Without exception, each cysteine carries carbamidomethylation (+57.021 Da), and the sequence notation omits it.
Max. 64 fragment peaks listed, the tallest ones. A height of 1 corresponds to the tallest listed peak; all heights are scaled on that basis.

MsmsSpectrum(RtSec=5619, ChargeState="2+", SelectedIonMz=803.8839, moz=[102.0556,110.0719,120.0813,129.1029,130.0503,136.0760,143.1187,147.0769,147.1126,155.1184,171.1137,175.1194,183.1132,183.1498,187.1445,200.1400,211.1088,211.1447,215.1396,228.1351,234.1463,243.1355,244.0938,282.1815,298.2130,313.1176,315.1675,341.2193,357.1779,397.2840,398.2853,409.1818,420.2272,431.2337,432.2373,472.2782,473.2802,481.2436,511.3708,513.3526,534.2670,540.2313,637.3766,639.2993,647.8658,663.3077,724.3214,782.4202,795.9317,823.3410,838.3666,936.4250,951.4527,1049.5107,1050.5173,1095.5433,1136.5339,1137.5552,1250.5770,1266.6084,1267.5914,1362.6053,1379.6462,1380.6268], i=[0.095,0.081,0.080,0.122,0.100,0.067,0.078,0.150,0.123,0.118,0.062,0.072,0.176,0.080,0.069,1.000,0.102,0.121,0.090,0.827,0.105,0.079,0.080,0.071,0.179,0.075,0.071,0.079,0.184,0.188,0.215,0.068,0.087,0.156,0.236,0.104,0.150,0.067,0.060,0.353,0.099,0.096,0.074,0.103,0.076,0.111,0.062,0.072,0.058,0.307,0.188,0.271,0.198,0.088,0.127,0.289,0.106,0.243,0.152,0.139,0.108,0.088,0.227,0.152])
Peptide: NIENSLLCENWSK
Confidence: almost certain, 99%
Modified residues: only the fixed ones; Calculated mass: 1605.7457 Da; Precursor error: +4.7 ppm; Share of listed intensity explained: 47%; Backbone bonds with an ion: 11 of 12; Measured neutral mass: 1605.753 Da; Stretches of unproven order: N1-I2
Ion assignments:
m/z 102.06: imm. E
m/z 129.10: y1-H2O
m/z 147.11: y1
m/z 200.14: a2
m/z 211.11: b2-NH3
m/z 215.14: IE-CO internal
m/z 228.14: b2
m/z 234.15: y2
m/z 243.14: IE internal
m/z 244.09: EN internal
m/z 315.17: NSL internal
m/z 357.18: b3
m/z 420.23: y3
m/z 534.27: y4
m/z 540.23: b5-H2O
m/z 663.31: y5
m/z 823.34: y6
m/z 936.43: y7
m/z 1049.51: y8
m/z 1136.53: y9
m/z 1250.58: y10
m/z 1362.61: y11-NH3
m/z 1379.65: y11

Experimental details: The peptides come from proteins digested with trypsin. How were the ions fragmented? By HCD.